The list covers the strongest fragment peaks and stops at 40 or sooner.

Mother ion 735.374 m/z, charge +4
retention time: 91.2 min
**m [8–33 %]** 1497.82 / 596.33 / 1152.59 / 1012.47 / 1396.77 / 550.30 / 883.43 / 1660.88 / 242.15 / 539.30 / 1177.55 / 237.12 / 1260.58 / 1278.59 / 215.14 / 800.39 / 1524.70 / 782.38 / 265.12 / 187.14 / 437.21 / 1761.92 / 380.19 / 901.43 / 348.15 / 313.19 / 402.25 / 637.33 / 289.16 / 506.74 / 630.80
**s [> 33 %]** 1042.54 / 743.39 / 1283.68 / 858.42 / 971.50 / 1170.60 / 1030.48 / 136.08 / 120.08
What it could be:
#1 LEHGISYTEFTYTILQAIDFGHLNR	99%
Chemical formula: C135H200N34O40; Theoretical neutral mass: 2937.4661 Da; Protein: Tyrosine--tRNA ligase (tyrS, Q99TD5); Position in protein: 159-183; Neutral mass: 2937.467 Da; Residues the ladder does not order: L1-H3, N24-R25
Peak identities:
y2	289.16
y3	402.25
y4	539.30
y5	596.33
y6	743.39
y7	858.42
y8	971.50
y9	1042.54
y10	1170.60
y11	1283.68
y12	1396.77
y13	1497.82
y14	1660.88
y15	1761.92
b3	380.19
b4	437.21
b5	550.30
b6	637.33
b7	800.39
b8	901.43
b9	1030.48
b10	1177.55
b11	1278.59
y10-H2O	1152.59
b7-H2O	782.38
b8-H2O	883.43
b9-H2O	1012.47
b9-H2O++	506.74
b11-H2O	1260.58
b11-H2O++	630.80
b13-H2O	1524.70
a2	215.14
int YT-CO	237.12
int LQ	242.15
int YT	265.12
int LQA	313.19
imm. F	120.08
imm. Y	136.08

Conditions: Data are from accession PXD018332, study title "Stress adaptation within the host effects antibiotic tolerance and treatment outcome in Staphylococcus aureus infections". The biological source of the sample is Staphylococcus aureus. The sample: extract: insoluble protein fraction, trypsin digest. Digestion was done with trypsin. For these measurements the instrument was Q Exactive.